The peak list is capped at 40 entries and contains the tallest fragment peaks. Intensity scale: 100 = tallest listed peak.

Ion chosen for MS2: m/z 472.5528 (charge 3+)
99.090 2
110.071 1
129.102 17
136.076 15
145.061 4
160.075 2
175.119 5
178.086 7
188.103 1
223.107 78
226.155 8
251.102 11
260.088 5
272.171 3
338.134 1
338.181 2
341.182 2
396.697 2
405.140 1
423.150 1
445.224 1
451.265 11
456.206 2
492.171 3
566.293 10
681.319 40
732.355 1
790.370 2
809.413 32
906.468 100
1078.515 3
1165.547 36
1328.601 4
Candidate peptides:
- SYSGDPKDDLYR | high, 99%
Chemical formula: C61H90N16O23
Calculated monoisotopic mass: 1414.6365 Da
Bond coverage: 10 of 11
From protein: ABC transporter domain-containing protein (SMACR_05099, A0A8S8ZWU8)
Protein's organism: Sordaria macrospora
Peak annotations: 175.119 (y1 +R); 338.181 (y2 +Y); 451.265 (y3 +L); 566.293 (y4 +D); 681.319 (y5 +D); 809.413 (y6 +K); 906.468 (y7 +P); 1078.515 (y9 +GD); 1165.547 (y10 +S); 1328.601 (y11 +Y); 251.102 (b2 +SY); 338.134 (b3 +S); 396.697 (y6-17(2+)); 445.224 (y7-17(2+)); 492.171 (b5-18); 223.107 (a2); 145.061 (int(SG)); 226.155 (int(PK)); 260.088 (int(SGD)); 341.182 (int(DPK)); 423.150 (int(YSGD)); 456.206 (int(DPKD)); 732.355 (int(PKDDLY)); 136.076 (immonium Y)

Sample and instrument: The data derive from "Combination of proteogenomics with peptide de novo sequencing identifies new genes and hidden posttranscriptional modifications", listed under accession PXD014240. Sampled organism(s): Sordaria macrospora. Digestion enzyme: trypsin.